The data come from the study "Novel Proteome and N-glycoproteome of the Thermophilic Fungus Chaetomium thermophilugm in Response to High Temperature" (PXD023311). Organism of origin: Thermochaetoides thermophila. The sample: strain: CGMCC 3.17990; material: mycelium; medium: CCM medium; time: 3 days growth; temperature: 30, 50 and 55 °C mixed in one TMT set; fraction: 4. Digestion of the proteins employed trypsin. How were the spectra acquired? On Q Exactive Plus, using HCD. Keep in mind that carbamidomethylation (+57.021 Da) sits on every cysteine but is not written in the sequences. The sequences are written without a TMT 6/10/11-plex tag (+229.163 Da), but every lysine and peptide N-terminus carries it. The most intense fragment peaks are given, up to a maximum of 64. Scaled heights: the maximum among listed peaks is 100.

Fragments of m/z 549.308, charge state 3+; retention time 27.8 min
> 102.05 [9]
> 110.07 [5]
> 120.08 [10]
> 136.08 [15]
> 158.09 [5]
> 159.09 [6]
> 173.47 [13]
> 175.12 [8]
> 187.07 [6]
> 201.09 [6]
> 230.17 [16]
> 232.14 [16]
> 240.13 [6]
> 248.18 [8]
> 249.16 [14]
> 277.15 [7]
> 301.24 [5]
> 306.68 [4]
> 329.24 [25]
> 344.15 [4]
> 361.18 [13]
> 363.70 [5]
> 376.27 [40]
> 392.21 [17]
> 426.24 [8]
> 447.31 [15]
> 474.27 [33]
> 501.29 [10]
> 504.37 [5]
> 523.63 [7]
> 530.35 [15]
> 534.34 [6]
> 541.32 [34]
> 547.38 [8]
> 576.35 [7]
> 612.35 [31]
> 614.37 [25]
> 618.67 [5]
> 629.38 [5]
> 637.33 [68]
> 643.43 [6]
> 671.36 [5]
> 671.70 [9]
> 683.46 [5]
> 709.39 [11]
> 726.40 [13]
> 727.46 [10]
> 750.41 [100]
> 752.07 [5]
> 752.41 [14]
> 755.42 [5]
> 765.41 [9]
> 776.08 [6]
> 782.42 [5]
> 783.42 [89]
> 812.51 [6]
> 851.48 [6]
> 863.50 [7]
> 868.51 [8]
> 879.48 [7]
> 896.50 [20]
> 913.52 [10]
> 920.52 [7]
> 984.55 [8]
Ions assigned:
- imm. E, 102.05
- imm. Y, 136.08
- y1-NH3, 158.09
- y1, 175.12
- int DA, 187.07
- whole tag, 230.17
- y2, 232.14
- int LY-CO, 249.16
- int LY, 277.15
- a1, 301.24
- b1, 329.24
- y3-NH3, 344.15
- y3, 361.18
- y4, 474.27
- b3, 541.32
- b4, 612.35
- y5, 637.33
- b5, 726.40
- y6, 750.41
- a6, 755.42
- b6-H2O, 765.41
- b6, 783.42
- y7, 863.50
- a7, 868.51
- b7-NH3, 879.48
- b7, 896.50
- y8, 920.52
Interpretation: VPDANGILYLEGR (0.99)
Molecular formula: C71[13C]4H121N18[15N]O22
Backbone bonds with an ion: 11 of 12
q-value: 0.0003